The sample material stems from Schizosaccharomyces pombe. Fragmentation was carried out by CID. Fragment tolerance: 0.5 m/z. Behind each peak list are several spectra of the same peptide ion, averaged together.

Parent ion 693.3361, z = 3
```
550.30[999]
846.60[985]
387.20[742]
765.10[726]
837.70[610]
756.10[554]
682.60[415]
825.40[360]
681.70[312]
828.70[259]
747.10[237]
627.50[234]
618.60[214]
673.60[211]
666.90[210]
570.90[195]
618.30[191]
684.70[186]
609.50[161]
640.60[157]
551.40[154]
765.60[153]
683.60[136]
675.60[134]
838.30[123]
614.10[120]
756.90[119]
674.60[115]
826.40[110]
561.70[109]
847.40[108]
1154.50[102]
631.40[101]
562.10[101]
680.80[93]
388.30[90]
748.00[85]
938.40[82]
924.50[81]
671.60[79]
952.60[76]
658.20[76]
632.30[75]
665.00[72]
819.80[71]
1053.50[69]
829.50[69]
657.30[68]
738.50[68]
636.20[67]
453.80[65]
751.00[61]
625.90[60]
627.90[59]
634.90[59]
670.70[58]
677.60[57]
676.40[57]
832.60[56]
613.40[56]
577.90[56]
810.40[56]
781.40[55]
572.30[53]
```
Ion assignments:
y3 +PDR 387.20
y4 +Y 550.30
y6 +QF 825.40
y7 +L 938.40
y8 +D 1053.50
y9 +T 1154.50
y9^2 577.90
y11^2 +TI 684.70
b9 924.50
b11^2 +TD 570.90
b12^2 +L 627.50
b14^2 +QF 765.10
b15^2 +Y 846.60
b17^2 +PD 952.60
b9-H2O^2 453.80
b13-H2O^2 682.60
b15-H2O^2 837.70
y3+i 388.30
y4+i 551.40
y6+i 826.40
Possible sequences:
1. QVHNSGSTITDLQFYPDR, probability 99%
Elemental formula: C90H136N26O31; Protein's organism: Schizosaccharomyces pombe